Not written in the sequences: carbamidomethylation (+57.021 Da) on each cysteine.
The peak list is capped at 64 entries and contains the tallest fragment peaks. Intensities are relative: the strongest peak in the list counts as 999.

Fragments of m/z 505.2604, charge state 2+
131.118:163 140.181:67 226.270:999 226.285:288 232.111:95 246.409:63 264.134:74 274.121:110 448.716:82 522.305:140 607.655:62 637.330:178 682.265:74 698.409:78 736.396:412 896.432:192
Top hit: LCVDSFLR
ID confidence: 99%
Close rivals: none found
Chemical formula: C44H72N12O13S
Precursor error: -0.0 ppm
Matched intensity: 36%
Bond coverage: 4 of 7
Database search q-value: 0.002
From protein: NADH:ubiquinone reductase (non-electrogenic) (CHLRE_05g232200v5, A0A2K3DS00)
Location: 447-454
Precursor neutral mass: 1008.506 Da
Annotation: 522.305 (y4) | 637.330 (y5) | 736.396 (y6) | 896.432 (y7) | 448.716 (y7++) | 274.121 (b2)

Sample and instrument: The study's record names Synechocystis sp. PCC 6803 and Chlamydomonas reinhardtii. Sample details: extract: co-immunoprecipitation eluate, in-gel trypsin digest. Digestion: trypsin. Fragmentation method: HCD.